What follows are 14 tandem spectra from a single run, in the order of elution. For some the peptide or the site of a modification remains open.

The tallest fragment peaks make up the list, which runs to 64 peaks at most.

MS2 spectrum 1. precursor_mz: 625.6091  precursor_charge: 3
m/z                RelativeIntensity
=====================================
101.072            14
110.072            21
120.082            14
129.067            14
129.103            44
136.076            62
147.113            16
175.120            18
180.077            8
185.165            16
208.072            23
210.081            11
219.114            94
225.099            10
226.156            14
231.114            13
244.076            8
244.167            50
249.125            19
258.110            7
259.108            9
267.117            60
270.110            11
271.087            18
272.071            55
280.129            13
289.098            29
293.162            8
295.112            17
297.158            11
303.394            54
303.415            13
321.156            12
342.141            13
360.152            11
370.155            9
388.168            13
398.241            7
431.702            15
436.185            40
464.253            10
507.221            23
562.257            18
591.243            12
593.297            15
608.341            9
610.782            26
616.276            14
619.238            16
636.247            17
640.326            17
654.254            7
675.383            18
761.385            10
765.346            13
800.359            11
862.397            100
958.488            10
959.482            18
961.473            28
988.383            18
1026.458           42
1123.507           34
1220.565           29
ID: YMSGSGAPPPEC(+57.02)PMHQK isolated at M+1 [0.90]
Modified residues: carbamidomethylation on C12
Monoisotopic mass: 1872.7957 Da
Organism: Drosophila melanogaster
Measured neutral mass: 1873.805 Da (M+1 peak)
Residues whose order the peaks leave open: Y1-M2, S3-A7, P10-E11, P13-Q16
Annotation: 136.076 -> immonium Y, 267.117 -> a2, 129.103 -> y1-H2O, 1026.458 -> y8, 1123.507 -> y9, 1220.565 -> y10, 610.782 -> y10++, 110.072 -> immonium H, 562.257 -> y9++, 640.326 -> y5, 636.247 -> b7-H2O, 295.112 -> b2, 147.113 -> y1, 101.072 -> immonium Q, 800.359 -> y6, 654.254 -> b7

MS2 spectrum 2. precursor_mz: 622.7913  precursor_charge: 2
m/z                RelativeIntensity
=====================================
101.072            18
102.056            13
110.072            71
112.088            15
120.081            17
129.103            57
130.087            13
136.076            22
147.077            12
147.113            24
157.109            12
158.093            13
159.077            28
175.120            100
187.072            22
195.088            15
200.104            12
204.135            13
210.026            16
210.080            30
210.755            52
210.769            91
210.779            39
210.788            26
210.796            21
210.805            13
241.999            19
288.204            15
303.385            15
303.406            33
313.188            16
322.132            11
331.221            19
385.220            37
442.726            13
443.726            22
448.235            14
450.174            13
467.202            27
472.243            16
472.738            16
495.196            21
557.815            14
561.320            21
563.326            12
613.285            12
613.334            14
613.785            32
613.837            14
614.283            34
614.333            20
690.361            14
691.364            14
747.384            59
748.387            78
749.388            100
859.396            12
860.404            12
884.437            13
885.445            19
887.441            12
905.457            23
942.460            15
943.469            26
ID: DANGHGELC(+57.02)IR isolated at M+3 [0.70]; else DAN(+0.98)GHGELC(+57.02)IR isolated at M+2 [0.20]
Organism: Drosophila melanogaster
Measured neutral mass: 1243.568 Da (M+3 peak)
Annotation (top candidate): 749.388 -> y6 M+2, 175.120 -> y1, 748.387 -> y6 M+1, 110.072 -> immonium H, 747.384 -> y6, 159.077 -> a2, 467.202 -> a5, 187.072 -> b2, 495.196 -> b5, 561.320 -> y4, 885.445 -> y7 M+1, 288.204 -> y2, 112.088 -> immonium R-NH3, 691.364 -> y5 M+1, 448.235 -> y3, 690.361 -> y5, 884.437 -> y7, 158.093 -> y1-NH3, 442.726 -> y7++, 102.056 -> immonium E, 157.109 -> y1-H2O

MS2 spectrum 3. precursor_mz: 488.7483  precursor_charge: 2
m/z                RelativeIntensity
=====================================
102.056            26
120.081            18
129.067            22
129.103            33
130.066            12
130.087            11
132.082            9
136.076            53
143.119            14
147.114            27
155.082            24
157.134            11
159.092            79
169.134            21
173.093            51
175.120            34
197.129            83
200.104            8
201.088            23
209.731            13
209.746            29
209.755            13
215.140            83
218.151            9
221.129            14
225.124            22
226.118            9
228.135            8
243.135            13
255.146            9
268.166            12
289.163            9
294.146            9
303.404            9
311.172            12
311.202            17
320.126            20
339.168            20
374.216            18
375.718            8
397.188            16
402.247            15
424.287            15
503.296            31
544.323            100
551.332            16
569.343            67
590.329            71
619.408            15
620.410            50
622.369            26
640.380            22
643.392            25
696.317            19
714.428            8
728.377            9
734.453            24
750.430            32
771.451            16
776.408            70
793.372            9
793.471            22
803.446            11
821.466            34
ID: AEWSTLNR [0.99]
Modified residues: none
Monoisotopic mass: 975.4774 Da
Organism: Drosophila melanogaster
Measured neutral mass: 975.482 Da
Residues whose order the peaks leave open: A1-E2
Annotation: 159.092 -> immonium W, 590.329 -> y5, 776.408 -> y6, 173.093 -> a2, 175.120 -> y1, 503.296 -> y4, 102.056 -> immonium E, 201.088 -> b2, 402.247 -> y3, 289.163 -> y2

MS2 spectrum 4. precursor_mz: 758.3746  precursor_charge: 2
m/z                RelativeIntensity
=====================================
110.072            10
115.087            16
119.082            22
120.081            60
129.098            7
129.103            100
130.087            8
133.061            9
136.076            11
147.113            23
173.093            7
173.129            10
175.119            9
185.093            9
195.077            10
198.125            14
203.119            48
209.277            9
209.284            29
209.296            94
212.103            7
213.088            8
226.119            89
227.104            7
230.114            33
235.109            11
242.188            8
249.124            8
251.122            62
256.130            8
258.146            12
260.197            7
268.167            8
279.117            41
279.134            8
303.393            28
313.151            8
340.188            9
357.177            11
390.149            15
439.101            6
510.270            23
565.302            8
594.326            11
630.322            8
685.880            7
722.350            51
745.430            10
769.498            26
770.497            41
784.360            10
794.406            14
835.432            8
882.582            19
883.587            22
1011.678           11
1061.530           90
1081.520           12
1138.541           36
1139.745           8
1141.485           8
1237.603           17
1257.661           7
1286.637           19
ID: TQPQPEIPDGPSHL [0.75]
Measured neutral mass: 1514.735 Da
Annotation: 1061.530 -> y10, 722.350 -> y7, 230.114 -> b2, 510.270 -> y5, 1286.637 -> y12, 794.406 -> b7, 110.072 -> immonium H, 835.432 -> y8, 213.088 -> b2-NH3, 212.103 -> b2-H2O

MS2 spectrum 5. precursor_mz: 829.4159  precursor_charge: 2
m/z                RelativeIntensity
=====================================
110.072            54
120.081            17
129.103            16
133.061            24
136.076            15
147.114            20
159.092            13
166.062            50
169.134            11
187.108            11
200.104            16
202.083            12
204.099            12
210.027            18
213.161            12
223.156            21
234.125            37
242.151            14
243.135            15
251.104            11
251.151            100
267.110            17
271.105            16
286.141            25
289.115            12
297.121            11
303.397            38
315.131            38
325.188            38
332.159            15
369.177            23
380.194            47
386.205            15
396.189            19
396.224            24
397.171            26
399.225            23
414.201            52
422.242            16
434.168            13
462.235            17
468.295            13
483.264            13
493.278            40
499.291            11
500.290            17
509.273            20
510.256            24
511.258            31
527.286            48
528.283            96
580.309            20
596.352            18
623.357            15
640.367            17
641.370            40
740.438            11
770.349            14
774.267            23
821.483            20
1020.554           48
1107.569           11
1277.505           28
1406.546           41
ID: SNSYVSPPNLAPVQAN [0.99]
Modified residues: none
Monoisotopic mass: 1656.8107 Da
Organism: Drosophila melanogaster
Measured neutral mass: 1656.817 Da
Residues whose order the peaks leave open: S1-N2, Y4-S6, P7-A11, P12-V13
Annotation: 528.283 -> y5, 414.201 -> y4-NH3, 1020.554 -> y10, 493.278 -> PPNLA internal, 315.131 -> y3-NH3, 325.188 -> PNL internal, 511.258 -> y5-NH3, 396.224 -> PNLA internal, 133.061 -> y1, 396.189 -> SPPN internal, 271.105 -> b3-H2O, 422.242 -> PPNL internal, 136.076 -> immonium Y, 332.159 -> y3, 434.168 -> b4-H2O, 202.083 -> b2, 204.099 -> y2, 289.115 -> b3

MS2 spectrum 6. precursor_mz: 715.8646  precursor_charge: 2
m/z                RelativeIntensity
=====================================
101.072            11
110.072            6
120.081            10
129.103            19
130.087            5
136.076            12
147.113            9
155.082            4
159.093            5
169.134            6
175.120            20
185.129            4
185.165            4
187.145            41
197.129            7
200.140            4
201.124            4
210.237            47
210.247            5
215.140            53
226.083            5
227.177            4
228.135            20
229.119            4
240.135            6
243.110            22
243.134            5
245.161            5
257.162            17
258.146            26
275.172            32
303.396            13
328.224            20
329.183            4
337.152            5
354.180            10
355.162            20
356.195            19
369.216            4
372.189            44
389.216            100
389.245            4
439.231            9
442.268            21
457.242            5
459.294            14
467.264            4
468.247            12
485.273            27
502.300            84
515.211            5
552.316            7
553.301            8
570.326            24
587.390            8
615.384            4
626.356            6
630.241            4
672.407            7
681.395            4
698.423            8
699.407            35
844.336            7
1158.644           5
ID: TLYDDVDVVTIR and a sodium ion in place of a proton (+21.982 Da), position not fixed by the fragments [0.65]
Measured neutral mass: 1429.715 Da
Annotation: 215.140 -> b2, 187.145 -> a2, 175.120 -> y1, 136.076 -> immonium Y, 587.390 -> y5, 844.336 -> b7, 197.129 -> b2-H2O, 515.211 -> b4, 630.241 -> b5

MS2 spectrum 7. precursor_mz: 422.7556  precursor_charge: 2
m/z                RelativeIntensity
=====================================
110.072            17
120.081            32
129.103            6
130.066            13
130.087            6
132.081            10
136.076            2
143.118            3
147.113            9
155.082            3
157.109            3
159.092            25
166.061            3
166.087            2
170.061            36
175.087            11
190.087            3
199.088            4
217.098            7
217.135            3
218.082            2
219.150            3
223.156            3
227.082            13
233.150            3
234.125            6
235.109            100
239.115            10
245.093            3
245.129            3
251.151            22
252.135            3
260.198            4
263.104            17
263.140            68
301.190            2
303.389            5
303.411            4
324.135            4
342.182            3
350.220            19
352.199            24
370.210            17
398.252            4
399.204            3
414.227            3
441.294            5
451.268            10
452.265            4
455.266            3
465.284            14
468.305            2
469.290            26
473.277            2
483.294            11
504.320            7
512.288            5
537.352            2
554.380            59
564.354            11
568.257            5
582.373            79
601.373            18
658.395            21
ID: RQIALPF [0.95]
Modified residues: none
Monoisotopic mass: 843.4967 Da
Organism: Drosophila melanogaster
Measured neutral mass: 843.497 Da
Residues whose order the peaks leave open: R1-I3
Annotation: 582.373 -> b5, 263.140 -> y2, 554.380 -> a5, 120.081 -> immonium F, 469.290 -> b4, 441.294 -> a4, 398.252 -> b3, 452.265 -> b4-NH3, 245.129 -> y2-H2O, 166.087 -> y1

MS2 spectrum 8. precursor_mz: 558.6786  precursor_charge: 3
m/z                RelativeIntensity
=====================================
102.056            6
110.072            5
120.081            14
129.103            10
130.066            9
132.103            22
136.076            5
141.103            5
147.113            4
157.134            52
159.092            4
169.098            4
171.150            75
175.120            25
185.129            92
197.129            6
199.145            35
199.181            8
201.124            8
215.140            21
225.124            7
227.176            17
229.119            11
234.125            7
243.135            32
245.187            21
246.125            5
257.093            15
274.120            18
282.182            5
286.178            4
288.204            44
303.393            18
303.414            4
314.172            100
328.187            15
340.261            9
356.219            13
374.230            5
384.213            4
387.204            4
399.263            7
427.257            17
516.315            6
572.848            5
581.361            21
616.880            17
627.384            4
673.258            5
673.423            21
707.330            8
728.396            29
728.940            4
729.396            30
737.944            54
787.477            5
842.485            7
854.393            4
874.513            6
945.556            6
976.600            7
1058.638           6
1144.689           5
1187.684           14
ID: VVEIAPAPRLPIEIR isolated at M+1 [0.99]
Modified residues: none
Monoisotopic mass: 1672.0036 Da
Organism: Drosophila melanogaster
Measured neutral mass: 1673.014 Da (M+1 peak)
Residues whose order the peaks leave open: P6-L10, P11-E13
Annotation: 314.172 -> EIA internal, 171.150 -> a2, 737.944 -> y13++, 288.204 -> y2, 199.145 -> b2, 175.120 -> y1, 581.361 -> y10++, 673.423 -> y12++, 616.880 -> y11++, 328.187 -> b3, 356.219 -> IEI internal, 976.600 -> y8-NH3, 102.056 -> immonium E, 787.477 -> y14++, 1144.689 -> y10-NH3, 572.848 -> y10-NH3++, 282.182 -> IAP internal, 627.384 -> y5, 728.940 -> y13-H2O++

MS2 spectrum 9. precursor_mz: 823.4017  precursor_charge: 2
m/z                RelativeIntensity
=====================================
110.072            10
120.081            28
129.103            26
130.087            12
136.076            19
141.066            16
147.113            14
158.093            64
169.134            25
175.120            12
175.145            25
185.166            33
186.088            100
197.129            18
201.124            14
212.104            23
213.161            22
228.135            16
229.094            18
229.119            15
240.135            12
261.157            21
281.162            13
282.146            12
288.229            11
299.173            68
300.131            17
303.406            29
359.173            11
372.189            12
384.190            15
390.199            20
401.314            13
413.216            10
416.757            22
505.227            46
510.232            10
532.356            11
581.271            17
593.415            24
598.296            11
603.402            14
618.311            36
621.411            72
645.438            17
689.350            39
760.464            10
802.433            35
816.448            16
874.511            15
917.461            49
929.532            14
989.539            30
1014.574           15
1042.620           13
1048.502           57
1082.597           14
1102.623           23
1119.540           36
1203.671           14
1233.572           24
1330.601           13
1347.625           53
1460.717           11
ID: NAINNAMDLALDENK [0.99]
Modified residues: none
Monoisotopic mass: 1644.7777 Da
Measured neutral mass: 1644.789 Da
Residues whose order the peaks leave open: N1-A2
Annotation: 186.088 -> b2, 299.173 -> b3, 158.093 -> a2, 1048.502 -> y9, 1347.625 -> y12, 917.461 -> y8, 505.227 -> y4, 689.350 -> y6, 1119.540 -> y10, 618.311 -> y5, 802.433 -> y7, 129.103 -> y1-H2O, 1233.572 -> y11, 261.157 -> y2, 390.199 -> y3, 229.094 -> NN internal, 581.271 -> b6-NH3, 300.131 -> NNA internal, 228.135 -> IN internal, 229.119 -> DL internal, 147.113 -> y1, 201.124 -> DL-CO internal, 281.162 -> b3-H2O, 1330.601 -> y12-NH3, 130.087 -> y1-NH3, 372.189 -> y3-H2O, 282.146 -> b3-NH3, 1460.717 -> y13, 598.296 -> b6, 510.232 -> b5-NH3, 413.216 -> b4

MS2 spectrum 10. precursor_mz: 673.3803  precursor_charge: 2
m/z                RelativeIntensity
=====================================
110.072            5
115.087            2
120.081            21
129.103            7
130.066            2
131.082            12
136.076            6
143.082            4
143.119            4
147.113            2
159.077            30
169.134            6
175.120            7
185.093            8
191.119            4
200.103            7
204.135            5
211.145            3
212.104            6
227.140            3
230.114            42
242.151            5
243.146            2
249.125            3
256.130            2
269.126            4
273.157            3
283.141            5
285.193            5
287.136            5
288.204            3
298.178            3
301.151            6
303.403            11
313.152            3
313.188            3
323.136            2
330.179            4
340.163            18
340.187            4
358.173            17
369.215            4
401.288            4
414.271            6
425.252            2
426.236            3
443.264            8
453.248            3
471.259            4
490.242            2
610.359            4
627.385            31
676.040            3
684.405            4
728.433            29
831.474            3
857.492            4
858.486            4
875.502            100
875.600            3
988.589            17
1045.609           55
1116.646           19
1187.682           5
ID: SAAAGIFTPEILR [0.99]
Modified residues: none
Monoisotopic mass: 1344.7402 Da
Organism: Drosophila melanogaster
Measured neutral mass: 1344.746 Da
Residues whose order the peaks leave open: S1-A2, P9-E10
Annotation: 875.502 -> y7, 1045.609 -> y9, 230.114 -> b3, 627.385 -> y5, 159.077 -> b2, 728.433 -> y6, 120.081 -> immonium F, 1116.646 -> y10, 340.163 -> b5-H2O, 358.173 -> b5, 988.589 -> y8, 131.082 -> a2, 443.264 -> a6, 200.103 -> AAG internal, 175.120 -> y1, 212.104 -> b3-H2O, 301.151 -> b4, 1187.682 -> y11, 283.141 -> b4-H2O, 242.151 -> AGI internal, 340.187 -> PEI internal, 330.179 -> a5, 471.259 -> b6, 401.288 -> y3, 857.492 -> y7-H2O, 610.359 -> y5-NH3, 143.082 -> AA internal, 313.188 -> AAGI internal, 288.204 -> y2, 453.248 -> b6-H2O, 249.125 -> FT internal, 273.157 -> a4, 115.087 -> AA-CO internal

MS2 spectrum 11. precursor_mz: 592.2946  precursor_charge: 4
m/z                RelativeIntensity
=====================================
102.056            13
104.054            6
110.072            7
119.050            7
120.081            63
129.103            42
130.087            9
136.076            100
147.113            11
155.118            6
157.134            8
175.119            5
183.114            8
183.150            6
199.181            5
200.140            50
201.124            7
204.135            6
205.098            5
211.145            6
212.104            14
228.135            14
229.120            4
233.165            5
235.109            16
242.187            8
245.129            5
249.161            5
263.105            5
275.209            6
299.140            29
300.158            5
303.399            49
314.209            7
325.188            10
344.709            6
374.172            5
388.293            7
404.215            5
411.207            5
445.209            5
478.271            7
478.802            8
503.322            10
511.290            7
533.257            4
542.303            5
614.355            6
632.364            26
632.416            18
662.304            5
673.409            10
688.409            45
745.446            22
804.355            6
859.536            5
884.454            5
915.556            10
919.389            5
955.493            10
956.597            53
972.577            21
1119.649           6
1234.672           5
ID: YYDKDTC(+57.02)ALDFGGLIEDLKK isolated at M+2 [0.99]
Modified residues: carbamidomethylation on C7
Monoisotopic mass: 2363.1355 Da
Measured neutral mass: 2365.149 Da (M+2 peak)
Residues whose order the peaks leave open: Y1-L9, G13-L14
Annotation: 136.076 -> immonium Y, 120.081 -> immonium F, 129.103 -> y1-H2O, 299.140 -> a2, 632.364 -> y5, 745.446 -> y6, 972.577 -> y9, 228.135 -> GGL internal, 102.056 -> immonium E, 147.113 -> y1, 503.322 -> y4, 915.556 -> y8, 130.087 -> y1-NH3, 388.293 -> y3, 614.355 -> y5-H2O, 275.209 -> y2, 1119.649 -> y10, 1234.672 -> y11, 300.158 -> ALD internal

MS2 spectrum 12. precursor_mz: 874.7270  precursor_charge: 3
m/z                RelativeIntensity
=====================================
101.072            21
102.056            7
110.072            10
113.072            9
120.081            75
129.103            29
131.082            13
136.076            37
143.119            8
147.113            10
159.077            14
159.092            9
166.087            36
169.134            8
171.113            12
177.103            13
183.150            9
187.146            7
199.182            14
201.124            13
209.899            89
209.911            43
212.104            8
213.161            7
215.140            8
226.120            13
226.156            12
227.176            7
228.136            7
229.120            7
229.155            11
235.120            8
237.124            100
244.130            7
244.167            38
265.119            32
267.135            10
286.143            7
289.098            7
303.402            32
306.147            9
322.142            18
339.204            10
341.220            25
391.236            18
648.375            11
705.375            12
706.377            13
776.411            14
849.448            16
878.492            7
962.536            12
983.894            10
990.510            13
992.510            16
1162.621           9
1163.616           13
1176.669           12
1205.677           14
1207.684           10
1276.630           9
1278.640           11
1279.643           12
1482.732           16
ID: no reliable match
Measured neutral mass: 2621.159 Da

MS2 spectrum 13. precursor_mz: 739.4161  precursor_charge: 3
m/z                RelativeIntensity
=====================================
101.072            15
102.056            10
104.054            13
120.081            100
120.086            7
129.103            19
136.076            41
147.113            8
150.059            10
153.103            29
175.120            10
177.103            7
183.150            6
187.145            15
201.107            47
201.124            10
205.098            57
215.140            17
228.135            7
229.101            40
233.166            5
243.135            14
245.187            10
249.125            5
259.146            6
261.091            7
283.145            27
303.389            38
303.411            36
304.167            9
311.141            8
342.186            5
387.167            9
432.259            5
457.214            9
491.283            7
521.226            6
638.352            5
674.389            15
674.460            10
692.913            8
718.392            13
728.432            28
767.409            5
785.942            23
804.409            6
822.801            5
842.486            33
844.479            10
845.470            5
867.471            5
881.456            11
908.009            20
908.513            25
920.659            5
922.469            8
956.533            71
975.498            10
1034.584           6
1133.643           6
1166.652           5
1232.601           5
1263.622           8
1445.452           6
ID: FGVPMLDAGTIRLPAMIGLSR isolated at M+1 [0.99]
Modified residues: none
Monoisotopic mass: 2214.2017 Da
Organism: Drosophila melanogaster
Measured neutral mass: 2215.226 Da (M+1 peak)
Residues whose order the peaks leave open: G9-L13, P14-I17, G18-S20
Annotation: 120.081 -> immonium F, 956.533 -> y18++, 205.098 -> b2, 842.486 -> y16++, 728.432 -> y14++, 908.513 -> y17++ M+1, 785.942 -> y15++, 908.009 -> y17++, 104.054 -> immonium M, 844.479 -> y8, 175.120 -> y1, 457.214 -> PMLD internal, 304.167 -> b3, 692.913 -> y13++, 177.103 -> a2, 1034.584 -> y20++, 432.259 -> y4, 342.186 -> PML internal

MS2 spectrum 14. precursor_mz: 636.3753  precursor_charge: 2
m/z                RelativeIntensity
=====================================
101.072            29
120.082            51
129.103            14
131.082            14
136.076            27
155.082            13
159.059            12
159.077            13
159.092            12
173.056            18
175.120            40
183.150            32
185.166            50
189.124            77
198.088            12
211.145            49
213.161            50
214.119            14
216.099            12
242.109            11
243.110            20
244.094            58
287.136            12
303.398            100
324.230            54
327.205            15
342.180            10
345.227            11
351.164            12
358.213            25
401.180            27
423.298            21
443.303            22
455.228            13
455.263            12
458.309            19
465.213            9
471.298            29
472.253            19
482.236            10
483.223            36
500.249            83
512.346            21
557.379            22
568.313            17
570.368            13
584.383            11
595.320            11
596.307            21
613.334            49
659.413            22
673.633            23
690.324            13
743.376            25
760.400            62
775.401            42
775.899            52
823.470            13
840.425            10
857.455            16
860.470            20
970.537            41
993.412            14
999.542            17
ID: SAQNVIFPILVA [0.99]
Modified residues: none
Monoisotopic mass: 1270.7285 Da
Organism: Drosophila melanogaster
Measured neutral mass: 1270.736 Da
Residues whose order the peaks leave open: S1-A2, V11-A12
Annotation: 500.249 -> b5, 189.124 -> y2, 760.400 -> b7, 324.230 -> PIL internal, 120.082 -> immonium F, 613.334 -> b6, 970.537 -> b9, 483.223 -> b5-NH3, 101.072 -> immonium Q, 471.298 -> IFPI internal, 401.180 -> b4, 358.213 -> IFP internal, 743.376 -> b7-NH3, 659.413 -> y6, 596.307 -> b6-NH3, 423.298 -> PILV internal, 512.346 -> y5, 472.253 -> a5, 857.455 -> b8, 327.205 -> NVI internal, 131.082 -> a2, 159.077 -> b2, 287.136 -> b3, 455.263 -> QNVI internal, 595.320 -> b6-H2O, 482.236 -> b5-H2O, 840.425 -> b8-NH3, 342.180 -> QNV internal

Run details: The sample derives from Drosophila melanogaster. Proteins were cut into peptides with trypsin. Peptides were fragmented with HCD.